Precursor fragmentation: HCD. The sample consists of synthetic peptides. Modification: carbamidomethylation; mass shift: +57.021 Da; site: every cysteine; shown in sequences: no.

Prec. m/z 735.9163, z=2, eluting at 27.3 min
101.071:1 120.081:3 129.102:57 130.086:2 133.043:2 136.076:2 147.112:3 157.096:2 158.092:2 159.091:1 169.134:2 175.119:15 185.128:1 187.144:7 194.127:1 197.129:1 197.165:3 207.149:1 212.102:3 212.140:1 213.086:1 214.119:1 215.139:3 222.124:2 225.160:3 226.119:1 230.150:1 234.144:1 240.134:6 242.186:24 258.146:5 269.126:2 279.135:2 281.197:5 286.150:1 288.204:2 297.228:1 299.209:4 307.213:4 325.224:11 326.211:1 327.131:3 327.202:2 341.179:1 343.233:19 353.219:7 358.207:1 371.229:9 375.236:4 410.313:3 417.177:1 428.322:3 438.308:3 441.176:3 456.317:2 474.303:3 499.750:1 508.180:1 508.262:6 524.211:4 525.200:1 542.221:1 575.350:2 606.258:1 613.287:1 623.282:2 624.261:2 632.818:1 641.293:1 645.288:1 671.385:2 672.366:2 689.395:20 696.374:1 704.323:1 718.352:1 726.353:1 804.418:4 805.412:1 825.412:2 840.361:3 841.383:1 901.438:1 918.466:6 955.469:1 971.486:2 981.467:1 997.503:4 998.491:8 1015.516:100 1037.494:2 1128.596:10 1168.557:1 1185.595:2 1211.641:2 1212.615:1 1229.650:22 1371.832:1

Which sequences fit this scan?
1) LKTIPNDNTVSLR 0.99

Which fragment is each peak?
1015.516 [y9] | 242.186 [b2] | 1229.650 [y11] | 689.395 [y6] | 343.233 [b3] | 175.119 [y1] | 325.224 [b3-H2O] | 1128.596 [y10] | 998.491 [y9-NH3] | 187.144 [int. TI-CO] | 918.466 [y8] | 508.262 [y9^2+] | 804.418 [y7] | 375.236 [y3] | 997.503 [y9-H2O] | 225.160 [b2-NH3] | 428.322 [a4] | 327.131 [int. PND] | 215.139 [int. TI] | 212.102 [int. PN] | 474.303 [y4] | 438.308 [b4-H2O] | 441.176 [int. PNDN] | 671.385 [y6-H2O] | 672.366 [y6-NH3] | 288.204 [y2] | 575.350 [y5] | 456.317 [b4] | 1211.641 [y11-H2O] | 158.092 [y1-NH3] | 641.293 [int. PNDNTV] | 358.207 [y3-NH3] | 542.221 [int. PNDNT] | 212.140 [int. KT-H2O] | 901.438 [y8-NH3] | 499.750 [y9-NH3^2+] | 230.150 [int. KT] | 197.129 [int. TI-H2O] | 1212.615 [y11-NH3] | 326.211 [b3-NH3]